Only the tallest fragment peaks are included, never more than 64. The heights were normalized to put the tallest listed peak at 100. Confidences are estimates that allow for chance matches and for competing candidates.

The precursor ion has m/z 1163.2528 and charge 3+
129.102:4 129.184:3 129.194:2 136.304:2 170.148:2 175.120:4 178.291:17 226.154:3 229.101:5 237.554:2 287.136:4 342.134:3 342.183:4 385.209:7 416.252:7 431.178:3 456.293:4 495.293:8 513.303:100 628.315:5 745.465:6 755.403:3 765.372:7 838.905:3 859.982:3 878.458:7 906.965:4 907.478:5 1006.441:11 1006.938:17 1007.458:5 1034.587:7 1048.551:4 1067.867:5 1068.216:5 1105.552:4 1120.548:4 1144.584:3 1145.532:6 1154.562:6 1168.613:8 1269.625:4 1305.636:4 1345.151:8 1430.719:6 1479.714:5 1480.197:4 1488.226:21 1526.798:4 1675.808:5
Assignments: y4 416.252 | y5 513.303 | y9 1007.458 | y16 1675.808 | y24++ 1305.636 | b3 287.136 | b6 628.315 | b7 765.372 | b8 878.458 | b11 1269.625 | b16++ 906.965 | b20++ 1105.552 | b26++ 1430.719 | b27++ 1488.226 | y1-H2O 129.102 | y5-H2O 495.293 | b27-NH3++ 1479.714 | internal-KP 226.154 | internal-PM 229.101 | internal-PMI 342.183
Candidates, best first:
1. TGQPMIHIYLDKETGKPKGDATVSYEDPPTAK	highly likely, 90%
Modifications: none | Chemical formula: C154H243N39O51S | Error: +0.7 ppm | Explained intensity: 57% | Cleavages seen: 11 of 31 | Source protein: RNA-binding protein EWS (Ewsr1, Q61545) | Protein's organism: Mus musculus | Stretches of unproven order: T1-Q3, P4-I6, Y9-D11, K12-K16, P17-D20, A21-V23, S24-E26, P29-K32

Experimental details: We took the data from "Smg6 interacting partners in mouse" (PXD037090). The sample was sourced from Mus musculus. Sample conditions: material: chromatoid body from testis; genotype: control (Smg6 floxed, Ngn3-Cre negative); extract: DDX4 immunoprecipitation (chromatoid body isolation). Digested with trypsin. Tandem mass spectra were obtained on LTQ Orbitrap Elite by means of HCD fragmentation.